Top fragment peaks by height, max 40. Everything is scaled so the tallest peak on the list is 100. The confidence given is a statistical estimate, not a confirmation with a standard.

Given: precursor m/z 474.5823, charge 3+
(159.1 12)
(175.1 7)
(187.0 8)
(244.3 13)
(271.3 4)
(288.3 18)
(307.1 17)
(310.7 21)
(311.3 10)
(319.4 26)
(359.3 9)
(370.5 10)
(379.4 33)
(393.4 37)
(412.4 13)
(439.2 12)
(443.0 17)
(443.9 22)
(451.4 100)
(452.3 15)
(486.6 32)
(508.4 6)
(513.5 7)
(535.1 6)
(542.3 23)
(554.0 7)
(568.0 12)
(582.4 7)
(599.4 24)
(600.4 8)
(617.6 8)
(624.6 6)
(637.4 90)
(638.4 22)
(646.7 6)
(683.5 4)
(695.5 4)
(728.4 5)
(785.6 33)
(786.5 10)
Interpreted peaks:
175.1,y(1)
288.3,y(2)
451.4,y(3)
637.4,y(4)
319.4,y(4)²⁺
412.4,y(5)²⁺
542.3,b(4)
599.4,b(5)
785.6,b(6)
393.4,b(6)²⁺
486.6,b(7)²⁺
568.0,b(8)²⁺
624.6,b(9)²⁺
271.3,y(2)-NH3
582.4,b(5)-NH3
159.1,immonium W
452.3,y(3)+i
600.4,b(5)+i
638.4,y(4)+i
786.5,b(6)+i
Possible sequences:
  KNLE(cam)GWWYIR - less likely, 25%
  (cam)-KNLEGWWYIR - less likely, 25%
  K(cam)NLEGWWYIR - less likely, 15%
  another sequence or form - less likely, 35%
The peaks do not settle the modification site.
Precursor neutral mass: 1420.725 Da

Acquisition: Species sampled: Homo sapiens. Conditions of this sample: strain: MDA-MB-231; material: cells; extract: avidin pulldown of biotinylated proteins. Protein digestion was performed with trypsin. Acquired on LTQ Orbitrap Velos. Low-resolution MS/MS; allow 0.5 m/z on fragment masses.